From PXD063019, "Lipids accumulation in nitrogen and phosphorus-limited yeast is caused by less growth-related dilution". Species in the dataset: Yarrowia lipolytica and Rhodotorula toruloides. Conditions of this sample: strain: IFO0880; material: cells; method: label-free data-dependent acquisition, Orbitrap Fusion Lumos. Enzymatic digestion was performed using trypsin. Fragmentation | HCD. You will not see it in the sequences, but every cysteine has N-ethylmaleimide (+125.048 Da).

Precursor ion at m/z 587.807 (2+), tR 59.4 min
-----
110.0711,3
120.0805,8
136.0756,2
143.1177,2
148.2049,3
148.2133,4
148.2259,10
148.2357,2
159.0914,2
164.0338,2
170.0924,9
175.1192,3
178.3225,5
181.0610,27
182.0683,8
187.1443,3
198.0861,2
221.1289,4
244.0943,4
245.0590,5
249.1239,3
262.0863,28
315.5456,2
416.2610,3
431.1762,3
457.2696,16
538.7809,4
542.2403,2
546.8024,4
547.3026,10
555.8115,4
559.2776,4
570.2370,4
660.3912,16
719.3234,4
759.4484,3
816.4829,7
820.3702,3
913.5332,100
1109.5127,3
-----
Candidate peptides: {"NM[+15.9949]PGVLMALGR": 0.99}
Matched intensity: 60% | Backbone bonds with an ion: 7 of 10 | Observed mass: 1173.599 Da
Ions assigned:
-----
110.0711,3 (unknown)
120.0805,8 (unknown)
136.0756,2 (unknown)
143.1177,2 (unknown)
148.2049,3 (unknown)
148.2133,4 (unknown)
148.2259,10 (unknown)
148.2357,2 (unknown)
159.0914,2 (unknown)
164.0338,2 (unknown)
170.0924,9 (unknown)
175.1192,3 (y1)
178.3225,5 (unknown)
181.0610,27 (unknown)
182.0683,8 (unknown)
187.1443,3 (unknown)
198.0861,2 (b2-CH4SO)
221.1289,4 (unknown)
244.0943,4 (unknown)
245.0590,5 (b2-NH3)
249.1239,3 (unknown)
262.0863,28 (b2)
315.5456,2 (unknown)
416.2610,3 (y4)
431.1762,3 (unknown)
457.2696,16 (y9++)
538.7809,4 (unknown)
542.2403,2 (unknown)
546.8024,4 (unknown)
547.3026,10 (y5)
555.8115,4 (precursor-CH4SO++)
559.2776,4 (unknown)
570.2370,4 (unknown)
660.3912,16 (y6)
719.3234,4 (unknown)
759.4484,3 (y7)
816.4829,7 (y8)
820.3702,3 (unknown)
913.5332,100 (y9)
1109.5127,3 (unknown)
-----